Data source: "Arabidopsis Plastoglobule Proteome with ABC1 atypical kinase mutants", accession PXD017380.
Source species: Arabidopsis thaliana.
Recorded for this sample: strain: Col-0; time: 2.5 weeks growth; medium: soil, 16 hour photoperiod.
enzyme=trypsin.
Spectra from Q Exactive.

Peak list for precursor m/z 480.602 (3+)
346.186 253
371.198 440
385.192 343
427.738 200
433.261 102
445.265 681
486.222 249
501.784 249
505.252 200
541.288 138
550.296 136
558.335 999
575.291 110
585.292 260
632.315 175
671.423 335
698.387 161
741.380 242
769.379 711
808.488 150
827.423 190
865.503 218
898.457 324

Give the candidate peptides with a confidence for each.
(pyro)-QLVNHGHILVNGR, confident, 99%

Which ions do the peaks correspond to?
346.186 [y3]; 385.192 [b7^2]; 433.261 [y8^2]; 501.784 [y9^2]; 550.296 [y10-17^2]; 558.335 [y5]; 575.291 [b5]; 632.315 [b6]; 671.423 [y6]; 741.380 [a7]; 769.379 [b7]; 808.488 [y7]; 865.503 [y8]

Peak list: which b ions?
b5, b6 and b7.

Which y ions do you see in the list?
y3, y5, y6, y7, y8 and y9.